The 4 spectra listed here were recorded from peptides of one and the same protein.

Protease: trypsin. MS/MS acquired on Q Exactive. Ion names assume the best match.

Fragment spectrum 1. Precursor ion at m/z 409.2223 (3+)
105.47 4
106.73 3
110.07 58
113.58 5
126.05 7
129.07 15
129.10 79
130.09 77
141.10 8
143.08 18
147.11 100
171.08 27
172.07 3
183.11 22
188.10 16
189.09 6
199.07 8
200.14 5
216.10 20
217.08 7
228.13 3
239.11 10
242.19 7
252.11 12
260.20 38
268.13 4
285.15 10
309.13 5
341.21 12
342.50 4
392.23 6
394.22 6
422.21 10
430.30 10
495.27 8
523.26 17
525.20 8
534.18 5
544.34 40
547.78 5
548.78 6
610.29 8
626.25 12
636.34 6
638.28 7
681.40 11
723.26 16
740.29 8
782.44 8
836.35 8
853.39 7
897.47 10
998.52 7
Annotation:
  110.07 Imm-H
  129.10 y1-H2O
  130.09 y1-NH3
  147.11 y1
  172.07 NG internal
  188.10 NT-CO internal
  189.09 TD-CO internal
  199.07 TD-H2O internal
  200.14 a2
  216.10 NT internal
  217.08 TD internal
  228.13 b2
  239.11 TH internal
  242.19 y2-H2O
  252.11 HN internal
  260.20 y2
  285.15 NGI internal
  309.13 HNG internal
  341.21 y6++
  422.21 HNGI internal
  430.30 y4
  544.34 y5
  547.78 y10-H2O++
  681.40 y6
  782.44 y7
  836.35 b8-NH3
  853.39 b8
  897.47 y8
  998.52 y9
Candidate: INTDTHNGIIK
How sure: 0.99

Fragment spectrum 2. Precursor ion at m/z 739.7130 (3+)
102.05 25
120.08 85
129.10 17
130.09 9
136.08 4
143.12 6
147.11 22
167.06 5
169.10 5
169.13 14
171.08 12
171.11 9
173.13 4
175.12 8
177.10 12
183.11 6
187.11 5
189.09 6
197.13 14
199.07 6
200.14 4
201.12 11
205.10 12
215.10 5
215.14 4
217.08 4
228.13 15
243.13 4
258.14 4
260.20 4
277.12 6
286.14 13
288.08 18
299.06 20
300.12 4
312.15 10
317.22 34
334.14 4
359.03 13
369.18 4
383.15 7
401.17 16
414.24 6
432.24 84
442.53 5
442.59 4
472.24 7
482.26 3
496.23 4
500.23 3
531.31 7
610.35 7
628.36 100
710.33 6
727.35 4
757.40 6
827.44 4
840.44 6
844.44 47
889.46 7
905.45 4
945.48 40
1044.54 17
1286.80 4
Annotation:
  102.05 Imm-E
  120.08 Imm-F
  129.10 y1-H2O
  130.09 y1-NH3
  143.12 GL-CO internal
  147.11 y1
  169.13 PV-CO internal
  171.08 TS-H2O internal
  171.11 GL internal
  173.13 VT-CO internal
  177.10 GF-CO internal
  183.11 VT-H2O internal
  187.11 a2
  189.09 TS internal
  197.13 PV internal
  199.07 SE-H2O internal
  200.14 LN-CO internal
  201.12 VT internal
  205.10 GF internal
  215.10 b2
  217.08 SE internal
  228.13 LN internal
  260.20 y2
  277.12 FE internal
  286.14 DGL internal
  288.08 DDG internal
  312.15 PVD internal
  317.22 y3
  334.14 GFE internal
  369.18 PVDG internal
  401.17 DDGL internal
  414.24 y4-H2O
  432.24 y4
  482.26 PVDGL internal
  531.31 y5
  610.35 y6-H2O
  628.36 y6
  710.33 b7-NH3
  727.35 b7
  757.40 y7
  840.44 b8
  844.44 y8
  945.48 y9
  1044.54 b10
Candidate: VDDGLLNLGFEVTSEPVDGLK
How sure: 0.99

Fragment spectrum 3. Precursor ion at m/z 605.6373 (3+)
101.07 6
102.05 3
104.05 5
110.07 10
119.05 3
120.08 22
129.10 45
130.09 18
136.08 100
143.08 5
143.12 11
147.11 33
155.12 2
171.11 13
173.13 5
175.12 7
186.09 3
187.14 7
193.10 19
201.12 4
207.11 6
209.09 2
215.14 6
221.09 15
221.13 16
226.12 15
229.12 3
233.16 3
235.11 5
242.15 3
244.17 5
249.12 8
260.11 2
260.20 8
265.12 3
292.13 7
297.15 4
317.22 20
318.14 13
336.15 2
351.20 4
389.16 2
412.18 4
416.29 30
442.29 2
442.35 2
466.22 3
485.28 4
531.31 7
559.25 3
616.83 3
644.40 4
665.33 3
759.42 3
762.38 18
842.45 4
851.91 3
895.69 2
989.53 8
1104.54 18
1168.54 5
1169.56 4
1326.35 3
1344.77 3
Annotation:
  104.05 Imm-M
  120.08 Imm-F
  129.10 y1-H2O
  130.09 y1-NH3
  136.08 Imm-Y
  143.12 a2
  147.11 y1
  171.11 b2
  186.09 AN internal
  193.10 GY-CO internal
  201.12 DL-CO internal
  207.11 YA-CO internal
  221.09 GY internal
  229.12 DL internal
  235.11 YA internal
  260.20 y2
  292.13 GYA internal
  317.22 y3
  416.29 y4
  531.31 y5
  644.40 y6
  759.42 y7
  762.38 b7
  842.45 y8-CH4SO
  989.53 y9-CH4SO
Candidate: IGYANKDFM[Oxidation]DLDVGLK
How sure: 0.99

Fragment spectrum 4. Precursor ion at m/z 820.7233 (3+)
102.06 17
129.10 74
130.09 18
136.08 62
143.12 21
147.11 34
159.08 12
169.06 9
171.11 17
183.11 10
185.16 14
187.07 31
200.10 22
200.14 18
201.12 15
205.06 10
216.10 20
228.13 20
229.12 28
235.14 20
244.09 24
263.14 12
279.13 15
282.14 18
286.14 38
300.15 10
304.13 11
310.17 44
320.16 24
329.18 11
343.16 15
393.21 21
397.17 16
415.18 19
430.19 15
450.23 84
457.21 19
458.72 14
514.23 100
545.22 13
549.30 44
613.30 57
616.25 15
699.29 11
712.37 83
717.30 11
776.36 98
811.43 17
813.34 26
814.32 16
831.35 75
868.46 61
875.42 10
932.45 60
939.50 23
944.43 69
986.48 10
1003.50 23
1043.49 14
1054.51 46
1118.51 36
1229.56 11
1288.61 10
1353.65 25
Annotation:
  102.06 Imm-E
  129.10 y1-H2O
  130.09 y1-NH3
  136.08 Imm-Y
  143.12 GL-CO internal
  147.11 y1
  159.08 DA-CO internal
  171.11 GL internal
  187.07 DA internal
  200.14 NL-CO internal
  201.12 VE-CO internal
  205.06 GM[Oxidation] internal
  216.10 TN internal
  228.13 NL internal
  229.12 VE internal
  235.14 VY-CO internal
  244.09 DAG internal
  263.14 VY internal
  282.14 EGL-H2O internal
  286.14 VEG internal
  300.15 EGL internal
  304.13 VGM[Oxidation] internal
  310.17 y2
  320.16 GVY internal
  329.18 TNL internal
  343.16 DAGV internal
  393.21 y3-CH4SO
  415.18 EGLD internal
  430.19 b4
  450.23 y4-CH4SO
  457.21 y3
  514.23 y4
  545.22 b5
  549.30 y5-CH4SO
  613.30 y5
  616.25 b6
  699.29 b7-H2O
  712.37 y6-CH4SO
  717.30 b7
  776.36 y6
  811.43 y7-CH4SO
  813.34 b8-H2O
  814.32 b8-NH3
  831.35 b8
  868.46 y8-CH4SO
  875.42 y7
  932.45 y8
  944.43 b9
  1003.50 y9
  1043.49 b10
  1054.51 y10-CH4SO
  1118.51 y10
  1229.56 b12
  1288.61 y12
Candidate: GDKEDATNLVEGLDAGVYVGM[Oxidation]YK
How sure: 0.99

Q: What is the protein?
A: Major surface protein (HMPREF9195_00983, A0AA87NTL4, Treponema medium).

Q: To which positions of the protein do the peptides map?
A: IGYANKDFMDLDVGLK (168-183), VDDGLLNLGFEVTSEPVDGLK (297-317), GDKEDATNLVEGLDAGVYVGMYK (384-406), INTDTHNGIIK (478-488).

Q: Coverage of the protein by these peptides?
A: Coverage: 71 of 508 residues, 14%.